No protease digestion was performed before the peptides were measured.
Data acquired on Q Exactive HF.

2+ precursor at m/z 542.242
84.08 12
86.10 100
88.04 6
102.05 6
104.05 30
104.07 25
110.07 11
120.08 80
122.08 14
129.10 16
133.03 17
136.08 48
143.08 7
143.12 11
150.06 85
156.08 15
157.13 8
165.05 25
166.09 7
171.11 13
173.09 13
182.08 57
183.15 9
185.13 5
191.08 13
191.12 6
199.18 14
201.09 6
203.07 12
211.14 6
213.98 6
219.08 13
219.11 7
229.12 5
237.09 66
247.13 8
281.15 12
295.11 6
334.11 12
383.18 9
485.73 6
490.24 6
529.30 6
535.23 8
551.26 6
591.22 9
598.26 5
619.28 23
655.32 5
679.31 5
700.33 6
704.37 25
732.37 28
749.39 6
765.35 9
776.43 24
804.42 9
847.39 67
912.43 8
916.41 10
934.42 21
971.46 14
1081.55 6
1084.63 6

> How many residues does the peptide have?
Peptide length = 9 residues.

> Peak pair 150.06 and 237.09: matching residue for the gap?
The step is 87.03; serine (S) has residue mass 87.03 and matches it.

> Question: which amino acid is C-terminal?
Methionine (M)

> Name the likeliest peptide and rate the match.
FARDELDSM
Assignment confidence: 99%
Other contenders: none

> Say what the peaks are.
86.10 imm(L/I)
88.04 imm(D)
102.05 imm(E)
104.05 imm(M)
120.08 imm(F)
150.06 y1
191.12 a2
203.07 DS internal
219.08 y2-18
219.11 b2
229.12 LD internal
237.09 y2
334.11 y3-18
490.24 b4
619.28 b5
704.37 a6
732.37 b6
847.39 b7
916.41 b8-18
934.42 b8

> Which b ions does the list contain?
b2, b4, b5, b6, b7 and b8.

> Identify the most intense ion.
The peak at m/z 86.10 comes from imm(L/I), that is, the immonium ion of leucine or isoleucine.